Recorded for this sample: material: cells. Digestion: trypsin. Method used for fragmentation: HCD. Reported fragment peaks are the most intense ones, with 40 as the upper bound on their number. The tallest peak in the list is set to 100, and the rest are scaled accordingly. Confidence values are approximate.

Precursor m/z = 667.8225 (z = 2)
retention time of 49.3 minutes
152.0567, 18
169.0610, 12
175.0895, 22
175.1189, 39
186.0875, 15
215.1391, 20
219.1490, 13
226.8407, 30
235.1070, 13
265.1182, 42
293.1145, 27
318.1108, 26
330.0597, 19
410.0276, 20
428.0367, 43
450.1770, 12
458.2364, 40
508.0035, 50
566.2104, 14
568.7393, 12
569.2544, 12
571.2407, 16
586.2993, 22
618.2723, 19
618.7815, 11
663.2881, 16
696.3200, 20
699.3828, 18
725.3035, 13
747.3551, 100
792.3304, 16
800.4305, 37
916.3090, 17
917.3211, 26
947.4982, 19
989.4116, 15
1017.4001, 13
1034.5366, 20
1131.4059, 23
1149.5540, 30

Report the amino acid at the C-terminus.
Arginine (R).

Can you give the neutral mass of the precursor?
1333.630 Da. Working: subtract the proton mass 1.00728 from the m/z, then multiply by 2.

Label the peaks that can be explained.
175.1189,y1
458.2364,y4
586.2993,y5
699.3828,y6
800.4305,y7
947.4982,y8
1034.5366,y9
1149.5540,y10
186.0875,b2
169.0610,b2-NH3

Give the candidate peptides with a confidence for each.
GQDSFTIQPGER
Assignment confidence: confident

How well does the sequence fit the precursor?
Expected m/z 667.8204; deviation +3.1 ppm.

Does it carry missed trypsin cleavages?
No.

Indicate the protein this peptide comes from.
Deoxyuridine 5'-triphosphate nucleotidohydrolase (dut, P64007), residues 105 to 116.